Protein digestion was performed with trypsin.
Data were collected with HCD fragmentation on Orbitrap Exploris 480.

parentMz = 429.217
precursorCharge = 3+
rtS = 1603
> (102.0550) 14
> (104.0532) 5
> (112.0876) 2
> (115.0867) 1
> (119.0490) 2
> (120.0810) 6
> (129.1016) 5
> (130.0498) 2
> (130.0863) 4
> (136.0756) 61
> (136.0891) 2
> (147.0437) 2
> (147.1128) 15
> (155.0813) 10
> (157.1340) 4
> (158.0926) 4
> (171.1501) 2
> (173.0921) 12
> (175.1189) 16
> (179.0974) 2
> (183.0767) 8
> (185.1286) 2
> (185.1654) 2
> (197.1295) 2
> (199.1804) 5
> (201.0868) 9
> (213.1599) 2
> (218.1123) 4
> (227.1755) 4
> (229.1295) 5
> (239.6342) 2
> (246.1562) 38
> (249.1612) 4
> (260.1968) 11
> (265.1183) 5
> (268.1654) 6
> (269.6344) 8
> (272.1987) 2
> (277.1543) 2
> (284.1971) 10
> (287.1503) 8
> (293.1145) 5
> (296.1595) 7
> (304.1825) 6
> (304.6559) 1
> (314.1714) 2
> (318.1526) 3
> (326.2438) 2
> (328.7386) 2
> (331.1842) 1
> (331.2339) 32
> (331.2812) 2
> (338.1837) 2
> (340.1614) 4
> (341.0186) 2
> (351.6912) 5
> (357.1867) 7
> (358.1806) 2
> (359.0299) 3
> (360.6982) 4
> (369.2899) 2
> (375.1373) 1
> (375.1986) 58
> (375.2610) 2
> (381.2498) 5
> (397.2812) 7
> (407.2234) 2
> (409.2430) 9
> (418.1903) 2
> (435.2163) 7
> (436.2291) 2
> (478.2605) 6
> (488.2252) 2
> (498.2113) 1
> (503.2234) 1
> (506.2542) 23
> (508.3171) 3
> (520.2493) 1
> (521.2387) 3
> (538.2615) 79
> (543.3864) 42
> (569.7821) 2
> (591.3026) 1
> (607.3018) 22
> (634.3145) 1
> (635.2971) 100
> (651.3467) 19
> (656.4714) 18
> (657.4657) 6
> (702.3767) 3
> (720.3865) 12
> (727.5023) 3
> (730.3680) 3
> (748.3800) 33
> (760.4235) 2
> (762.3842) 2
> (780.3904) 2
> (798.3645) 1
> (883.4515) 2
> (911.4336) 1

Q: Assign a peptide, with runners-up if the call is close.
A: {"FRMAELYEAR": "99%"}

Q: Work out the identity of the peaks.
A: b5 = 635.2971; y4 = 538.2615; immonium Y = 136.0756; y3 = 375.1986; y2 = 246.1562; b6 = 748.3800; b4 = 506.2542; a5 = 607.3018; y5 = 651.3467; y1 = 175.1189; immonium E = 102.0550; a6 = 720.3865; b2-NH3 = 287.1503; y4 2+ = 269.6344; y3-H2O = 357.1867; b3 = 435.2163; immonium F = 120.0810; a4 = 478.2605; internal YE-CO = 265.1183; y2-NH3 = 229.1295; internal YE = 293.1145; immonium M = 104.0532; y1-NH3 = 158.0926; b3 2+ = 218.1123; internal LY-CO = 249.1612; y4-NH3 = 521.2387; b5 2+ = 318.1526; b6-H2O = 730.3680; y6 = 780.3904; b3-NH3 = 418.1903; internal RMAE = 488.2252; immonium R-NH3 = 112.0876; y3-H2O 2+ = 179.0974; internal LY = 277.1543; y6-H2O = 762.3842; y9 2+ = 569.7821; a3 = 407.2234; y5-NH3 = 634.3145; y4-H2O = 520.2493
Likely interfering peptide: EAILVAIK [z=2] - y1 = 147.1128; b2 = 201.0868; y2 = 260.1968; b3 = 314.1714; y3 = 331.2339; y5 = 543.3864; y6 = 656.4714; y7 = 727.5023